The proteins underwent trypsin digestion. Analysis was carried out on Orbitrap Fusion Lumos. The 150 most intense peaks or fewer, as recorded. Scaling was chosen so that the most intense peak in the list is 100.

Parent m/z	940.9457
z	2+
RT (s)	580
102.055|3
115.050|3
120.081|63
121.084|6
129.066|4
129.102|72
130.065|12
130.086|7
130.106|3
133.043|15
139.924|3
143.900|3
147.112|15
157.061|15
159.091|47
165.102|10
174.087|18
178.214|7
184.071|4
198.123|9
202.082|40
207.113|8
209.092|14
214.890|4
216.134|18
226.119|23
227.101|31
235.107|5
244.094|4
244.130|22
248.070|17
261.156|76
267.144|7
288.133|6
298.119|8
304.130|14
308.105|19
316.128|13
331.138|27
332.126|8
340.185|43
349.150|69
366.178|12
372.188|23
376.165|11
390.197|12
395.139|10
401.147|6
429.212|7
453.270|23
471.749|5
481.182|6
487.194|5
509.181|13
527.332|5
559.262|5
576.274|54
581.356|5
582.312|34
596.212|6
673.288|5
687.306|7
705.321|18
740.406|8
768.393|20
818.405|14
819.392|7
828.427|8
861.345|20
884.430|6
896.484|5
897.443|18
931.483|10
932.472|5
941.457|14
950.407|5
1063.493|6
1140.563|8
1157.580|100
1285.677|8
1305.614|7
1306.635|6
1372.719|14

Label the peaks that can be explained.
imm. E = 102.055, imm. F = 120.081, imm. F iso1 = 121.084, y1-H2O = 129.102, y1-NH3 = 130.086, y1-H2O iso1 = 130.106, imm. C(cam) = 133.043, y1 = 147.112, imm. W = 159.091, a2 = 174.087, b2-H2O = 184.071, internal-SK-H2O = 198.123, b2 = 202.082, internal-SF-CO = 207.113, internal-PE-H2O = 209.092, internal-SK = 216.134, internal-PE = 227.101, internal-SF = 235.107, internal-EN = 244.094, y2-NH3 = 244.130, internal-C(cam)S = 248.070, y2 = 261.156, internal-EW-CO = 288.133, internal-EW-H2O = 298.119, internal-FC(cam) = 308.105, internal-EW = 316.128, b3-H2O = 331.138, b3-NH3 = 332.126, internal-PEI = 340.185, b3 = 349.150, y3-H2O = 372.188, internal-C(cam)SK = 376.165, y3 = 390.197, internal-SFC(cam) = 395.139, internal-LEW = 429.212, internal-PEIL = 453.270, b4 = 509.181, y4 = 576.274, internal-PEILE = 582.312, b5 = 596.212, y5-H2O = 687.306, y5 = 705.321, internal-PEILEW = 768.393, y6 = 818.405, y7 = 931.483, b8 = 950.407, b9 = 1063.493, y9-NH3 = 1140.563, y9 = 1157.580, y10 = 1285.677, b11 = 1305.614, y11 = 1372.719

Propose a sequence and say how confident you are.
NSFC(cam)SKPEILEWENK - secure, 99%

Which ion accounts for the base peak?
m/z 1157.580 is identified as y9, representing the last 9 residues (PEILEWENK), charge 1+.

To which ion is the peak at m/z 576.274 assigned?
The signal at m/z 576.274 is annotated y4: the last 4 residues (WENK), charge 1+.